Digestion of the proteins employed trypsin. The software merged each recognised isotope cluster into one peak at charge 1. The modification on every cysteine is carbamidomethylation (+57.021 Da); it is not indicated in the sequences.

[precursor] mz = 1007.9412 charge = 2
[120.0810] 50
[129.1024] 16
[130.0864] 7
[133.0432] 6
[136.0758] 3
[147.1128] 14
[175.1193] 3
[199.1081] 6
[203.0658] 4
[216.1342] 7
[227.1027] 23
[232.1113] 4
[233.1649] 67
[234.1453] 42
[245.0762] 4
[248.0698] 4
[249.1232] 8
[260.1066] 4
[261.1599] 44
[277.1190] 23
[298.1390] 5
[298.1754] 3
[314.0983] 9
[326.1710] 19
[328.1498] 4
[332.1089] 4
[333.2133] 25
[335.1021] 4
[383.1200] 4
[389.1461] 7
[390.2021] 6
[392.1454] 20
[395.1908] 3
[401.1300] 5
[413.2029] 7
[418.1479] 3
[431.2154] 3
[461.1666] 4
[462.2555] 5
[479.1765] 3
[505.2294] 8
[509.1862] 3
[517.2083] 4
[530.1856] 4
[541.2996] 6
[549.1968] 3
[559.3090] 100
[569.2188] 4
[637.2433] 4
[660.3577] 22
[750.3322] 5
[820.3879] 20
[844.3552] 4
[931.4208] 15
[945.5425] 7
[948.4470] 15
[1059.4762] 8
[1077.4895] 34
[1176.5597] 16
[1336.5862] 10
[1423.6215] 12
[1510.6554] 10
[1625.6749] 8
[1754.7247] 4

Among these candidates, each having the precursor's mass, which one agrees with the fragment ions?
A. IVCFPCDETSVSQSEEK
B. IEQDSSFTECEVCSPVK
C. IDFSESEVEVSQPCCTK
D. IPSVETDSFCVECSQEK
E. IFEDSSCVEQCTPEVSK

Selected: E, IFEDSSCVEQCTPEVSK. In terms of matched b and y ions, the counts are 1 for A, 1 for B, 3 for C, 2 for D and 18 for E.

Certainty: confident
Peak labels: 559.3090 y5 | 233.1649 a2 | 120.0810 imm F | 261.1599 b2 | 234.1453 y2 | 1077.4895 y9 | 333.2133 y3 | 227.1027 internal PE | 277.1190 internal FE | 660.3577 y6 | 392.1454 internal FED | 820.3879 y7 | 326.1710 internal PEV | 1176.5597 y10 | 129.1024 y1-H2O | 948.4470 y8 | 931.4208 y8-NH3 | 147.1128 y1 | 1423.6215 y12 | 1510.6554 y13 | 1336.5862 y11 | 314.0983 internal EDS-H2O | 249.1232 internal FE-CO | 1059.4762 y9-H2O | 505.2294 b4 | 1625.6749 y14 | 413.2029 internal PEVS | 216.1342 y2-H2O | 130.0864 y1-NH3 | 389.1461 internal CVE | 390.2021 b3 | 541.2996 y5-H2O | 133.0432 imm C(cam) | 199.1081 internal TP | 462.2555 y4 | 245.0762 internal ED | 248.0698 internal SC | 1754.7247 y15 | 260.1066 internal CV | 328.1498 internal TPE | 203.0658 internal DS | 232.1113 internal CV-CO | 332.1089 internal EDS | 517.2083 internal CVEQ | 335.1021 internal SSC | 479.1765 internal FEDS